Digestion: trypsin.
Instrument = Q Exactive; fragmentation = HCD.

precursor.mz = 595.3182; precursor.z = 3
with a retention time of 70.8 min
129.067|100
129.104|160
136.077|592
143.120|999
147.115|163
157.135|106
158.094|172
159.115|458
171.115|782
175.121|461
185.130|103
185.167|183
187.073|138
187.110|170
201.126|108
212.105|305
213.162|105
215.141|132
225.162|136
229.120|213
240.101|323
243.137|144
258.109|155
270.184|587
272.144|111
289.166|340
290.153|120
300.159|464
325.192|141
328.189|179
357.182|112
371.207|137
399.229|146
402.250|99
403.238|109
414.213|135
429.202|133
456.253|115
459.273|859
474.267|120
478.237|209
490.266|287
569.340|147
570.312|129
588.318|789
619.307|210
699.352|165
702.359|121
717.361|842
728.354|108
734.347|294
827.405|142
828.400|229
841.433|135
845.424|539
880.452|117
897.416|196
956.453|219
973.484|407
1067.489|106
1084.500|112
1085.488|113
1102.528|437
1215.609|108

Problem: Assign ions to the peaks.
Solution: 175.121 = y1 +R, 289.166 = y2 +N, 402.250 = y3 +I, 459.273 = y4 +G, 588.318 = y5 +E, 717.361 = y6 +E, 845.424 = y7 +Q, 973.484 = y8 +Q, 1102.528 = y9 +E, 1215.609 = y10 +L, 171.115 = b2 +GI, 270.184 = b3 +V, 569.340 = b6 +LDA, 158.094 = y1-NH3, 570.312 = y5-H2O, 699.352 = y6-H2O, 827.405 = y7-H2O, 828.400 = y7-NH3, 414.213 = y7-H2O^2+, 956.453 = y8-NH3, 478.237 = y8-H2O^2+, 1085.488 = y9-NH3, 143.120 = a2, 157.135 = internal-AL-CO, 185.130 = internal-AL, 185.167 = internal-IV-CO, 187.073 = internal-DA, 201.126 = internal-LD-CO, 213.162 = internal-IV, 215.141 = internal-LE-CO, 229.120 = internal-LD, 240.101 = internal-EQ-H2O, 243.137 = internal-LE, 258.109 = internal-EQ, 300.159 = internal-LDA, 328.189 = internal-VLD, 399.229 = internal-VLDA, 429.202 = internal-DALE

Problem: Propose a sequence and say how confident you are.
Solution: GIVLDALEQQEEGINR
Certainty: 99%
Alternative assignments: -

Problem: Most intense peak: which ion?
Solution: The signal at m/z 143.120 is annotated a2: the first 2 residues (GI), charge 1+, minus CO.

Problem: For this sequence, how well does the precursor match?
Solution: theoretical_mz=595.3110; error=+12.1 ppm.